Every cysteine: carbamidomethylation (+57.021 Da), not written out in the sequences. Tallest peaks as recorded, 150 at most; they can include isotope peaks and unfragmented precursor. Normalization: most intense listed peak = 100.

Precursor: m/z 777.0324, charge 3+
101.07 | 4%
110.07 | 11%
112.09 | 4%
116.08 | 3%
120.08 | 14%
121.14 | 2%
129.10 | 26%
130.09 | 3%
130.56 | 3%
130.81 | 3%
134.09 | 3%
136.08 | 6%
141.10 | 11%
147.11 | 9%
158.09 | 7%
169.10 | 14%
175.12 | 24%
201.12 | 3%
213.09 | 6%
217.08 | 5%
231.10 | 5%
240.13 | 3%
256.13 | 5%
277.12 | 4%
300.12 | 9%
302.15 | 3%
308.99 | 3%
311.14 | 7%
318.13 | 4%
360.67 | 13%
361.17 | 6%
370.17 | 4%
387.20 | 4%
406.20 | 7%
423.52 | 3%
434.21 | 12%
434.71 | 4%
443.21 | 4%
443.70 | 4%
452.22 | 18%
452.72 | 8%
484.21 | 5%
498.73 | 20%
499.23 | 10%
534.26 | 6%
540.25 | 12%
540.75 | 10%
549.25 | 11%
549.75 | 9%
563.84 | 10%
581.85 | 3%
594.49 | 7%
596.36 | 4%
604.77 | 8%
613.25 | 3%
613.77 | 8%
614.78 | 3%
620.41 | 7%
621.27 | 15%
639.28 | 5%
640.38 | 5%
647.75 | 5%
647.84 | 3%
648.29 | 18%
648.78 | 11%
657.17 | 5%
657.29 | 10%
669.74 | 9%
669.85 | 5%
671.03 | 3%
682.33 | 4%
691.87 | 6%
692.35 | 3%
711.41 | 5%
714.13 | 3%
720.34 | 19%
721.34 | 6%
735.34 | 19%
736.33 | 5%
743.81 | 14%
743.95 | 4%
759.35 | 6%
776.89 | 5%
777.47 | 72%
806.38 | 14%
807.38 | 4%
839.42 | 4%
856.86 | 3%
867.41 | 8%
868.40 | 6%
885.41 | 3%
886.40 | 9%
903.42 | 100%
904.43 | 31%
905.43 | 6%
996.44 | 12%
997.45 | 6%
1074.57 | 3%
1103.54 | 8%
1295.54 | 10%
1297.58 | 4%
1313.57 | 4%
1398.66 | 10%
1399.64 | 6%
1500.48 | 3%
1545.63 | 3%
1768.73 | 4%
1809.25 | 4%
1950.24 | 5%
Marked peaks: 101.07 (immonium Q); 110.07 (immonium H); 112.09 (immonium R-17); 120.08 (immonium F); 141.10 (int(PA-28)); 158.09 (y1-17); 169.10 (int(PA)); 175.12 (y1); 201.12 (int(SL)); 213.09 (b2); 217.08 (int(TD)); 231.10 (int(ET)); 256.13 (int(PAS)); 277.12 (int(FE)); 300.12 (a3); 302.15 (y3-17); 311.14 (b5^2+); 318.13 (int(TES)); 360.67 (b6^2+); 361.17 (b6^2+ M+1); 370.17 (int(PASN)); 406.20 (y4); 434.21 (b7^2+); 434.71 (b7^2+ M+1); 443.21 (y9-18^2+); 443.70 (y9-17^2+); 452.22 (y9^2+); 452.72 (y9^2+ M+1); 484.21 (b4); 498.73 (b8^2+); 499.23 (b8^2+ M+1); 534.26 (y5); 540.25 (b9-18^2+); 540.75 (b9-18^2+ M+1); 549.25 (b9^2+); 549.75 (b9^2+ M+1); 604.77 (b10-18^2+); 613.77 (b10^2+); 621.27 (b5); 648.29 (b11-18^2+); 648.78 (b11-18^2+ M+1); 657.29 (b11^2+); 692.35 (a6); 720.34 (b6); 721.34 (b6 M+1); 735.34 (y7); 806.38 (y8); 807.38 (y8 M+1); 839.42 (a7); 867.41 (b7); 868.40 (b7 M+1); 885.41 (y9-18); 886.40 (y9-17); 903.42 (y9); 904.43 (y9 M+1); 905.43 (y9 M+2); 996.44 (b8); 997.45 (b8 M+1); 1103.54 (y11); 1313.57 (b11)
Candidate peptides:
  [Gln->pyro-Glu]-QTDRHVFETESLPASNQSSGR 0.99
PTMs: cyclisation to pyroglutamate on the N-terminus; Chemical formula: C96H149N31O37; Theoretical neutral mass: 2328.0731 Da; Error: +1.0 ppm; Share of listed intensity explained: 66%; Bonds covered: 15 of 20; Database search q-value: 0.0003; Protein's organism: Mus musculus; Order not fixed by the main ion series: Q1-T2, D3-R4, S15-N16, S18-G20

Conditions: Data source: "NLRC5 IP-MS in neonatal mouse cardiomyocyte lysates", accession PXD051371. Species: Mus musculus. Enzymatic digestion was performed using trypsin. The spectra come from Q Exactive HF, and fragmentation was by HCD.